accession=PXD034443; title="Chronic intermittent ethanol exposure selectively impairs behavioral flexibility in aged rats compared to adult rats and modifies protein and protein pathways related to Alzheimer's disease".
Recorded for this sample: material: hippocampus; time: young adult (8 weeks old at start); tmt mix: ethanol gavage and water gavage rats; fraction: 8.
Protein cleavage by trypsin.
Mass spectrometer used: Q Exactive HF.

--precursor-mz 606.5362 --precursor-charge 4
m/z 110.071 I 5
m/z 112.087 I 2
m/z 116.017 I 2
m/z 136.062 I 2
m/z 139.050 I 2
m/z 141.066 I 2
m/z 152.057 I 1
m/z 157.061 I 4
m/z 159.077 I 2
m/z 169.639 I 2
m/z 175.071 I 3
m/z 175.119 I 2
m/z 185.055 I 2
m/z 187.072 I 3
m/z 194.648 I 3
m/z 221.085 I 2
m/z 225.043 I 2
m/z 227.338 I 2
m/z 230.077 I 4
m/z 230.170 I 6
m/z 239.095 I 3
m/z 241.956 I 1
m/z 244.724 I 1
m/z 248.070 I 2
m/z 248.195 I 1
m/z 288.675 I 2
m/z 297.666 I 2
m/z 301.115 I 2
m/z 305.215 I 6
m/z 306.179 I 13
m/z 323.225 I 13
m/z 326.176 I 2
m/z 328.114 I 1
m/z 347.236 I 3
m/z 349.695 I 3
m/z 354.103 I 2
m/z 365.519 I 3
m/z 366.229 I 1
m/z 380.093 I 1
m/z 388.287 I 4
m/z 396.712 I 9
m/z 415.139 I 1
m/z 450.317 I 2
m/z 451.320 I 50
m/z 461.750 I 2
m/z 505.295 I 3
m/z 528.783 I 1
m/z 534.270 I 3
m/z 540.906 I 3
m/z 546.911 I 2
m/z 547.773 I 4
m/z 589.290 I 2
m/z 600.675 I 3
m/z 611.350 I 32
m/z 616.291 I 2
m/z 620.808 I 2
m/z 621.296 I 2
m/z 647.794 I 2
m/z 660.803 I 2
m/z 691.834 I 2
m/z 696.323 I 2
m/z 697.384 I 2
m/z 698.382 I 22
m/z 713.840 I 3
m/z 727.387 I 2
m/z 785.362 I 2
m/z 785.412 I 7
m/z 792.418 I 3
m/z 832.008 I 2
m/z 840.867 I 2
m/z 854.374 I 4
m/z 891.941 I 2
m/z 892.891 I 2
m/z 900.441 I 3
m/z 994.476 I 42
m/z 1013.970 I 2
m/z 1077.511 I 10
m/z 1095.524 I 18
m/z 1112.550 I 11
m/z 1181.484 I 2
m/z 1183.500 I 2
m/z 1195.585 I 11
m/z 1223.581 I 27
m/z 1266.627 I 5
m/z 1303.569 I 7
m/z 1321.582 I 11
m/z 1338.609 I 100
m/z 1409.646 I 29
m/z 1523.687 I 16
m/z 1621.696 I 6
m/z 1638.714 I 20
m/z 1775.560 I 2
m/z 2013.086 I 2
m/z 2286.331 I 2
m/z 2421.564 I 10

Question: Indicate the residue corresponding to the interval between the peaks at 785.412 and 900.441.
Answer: The gap equals 115.029 and corresponds to aspartate (D), which has a residue mass of 115.027.

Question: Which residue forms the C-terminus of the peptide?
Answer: K, lysine.

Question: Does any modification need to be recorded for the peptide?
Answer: Affirmative: a TMTpro tag on the N-terminus, carbamidomethylation on C15 and a TMTpro tag on K16.

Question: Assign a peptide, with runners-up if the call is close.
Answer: (tmtpro)-RDTDSDTQDANDSSC(cam)K(tmtpro)
Confidence: confident

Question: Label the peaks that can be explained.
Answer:
m/z 112.087: imm(R-NH3)
m/z 157.061: int. SS-H2O
m/z 159.077: int. DA-CO
m/z 175.071: int. SS
m/z 187.072: int. DA
m/z 230.077: int. ND
m/z 248.070: int. SC(cam)
m/z 288.675: b2++
m/z 297.666: y2-NH3++
m/z 301.115: int. DAN
m/z 305.215: cleaved tag
m/z 306.179: y2++
m/z 349.695: y3++
m/z 396.712: b4++
m/z 451.320: y1
m/z 611.350: y2
m/z 660.803: b9-H2O++
m/z 696.323: b10-H2O++
m/z 698.382: y3
m/z 785.412: y4
m/z 792.418: b4
m/z 854.374: b13-H2O++
m/z 900.441: y5
m/z 994.476: b6
m/z 1077.511: b7-H2O
m/z 1095.524: b7
m/z 1195.585: a8
m/z 1223.581: b8
m/z 1321.582: b9-NH3
m/z 1338.609: b9
m/z 1409.646: b10
m/z 1523.687: b11
m/z 1621.696: b12-NH3
m/z 1638.714: b12